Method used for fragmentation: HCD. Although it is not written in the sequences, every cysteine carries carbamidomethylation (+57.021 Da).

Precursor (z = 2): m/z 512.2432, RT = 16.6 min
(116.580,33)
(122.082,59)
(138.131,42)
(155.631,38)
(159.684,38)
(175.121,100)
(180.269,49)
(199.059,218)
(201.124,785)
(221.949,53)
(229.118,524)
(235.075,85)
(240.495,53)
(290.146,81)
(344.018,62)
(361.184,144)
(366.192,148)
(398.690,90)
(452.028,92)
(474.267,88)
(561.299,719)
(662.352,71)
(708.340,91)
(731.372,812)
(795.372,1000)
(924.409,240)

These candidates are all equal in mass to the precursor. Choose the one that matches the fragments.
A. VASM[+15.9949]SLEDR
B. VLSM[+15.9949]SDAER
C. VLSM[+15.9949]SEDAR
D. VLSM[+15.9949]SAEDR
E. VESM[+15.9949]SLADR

E, which is VESM[+15.9949]SLADR. Looking at matched b and y ions, we get 3 for A, 2 for B, 3 for C, 3 for D and 9 for E.

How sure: almost certain
Annotated peaks: y7 = 795.372; y7-CH4SO = 731.372; a2 = 201.124; y5 = 561.299; b2 = 229.118; y8 = 924.409; y3 = 361.184; y1 = 175.121; y6 = 708.340; y4 = 474.267; int(SM[+15.9949]) = 235.075; y2 = 290.146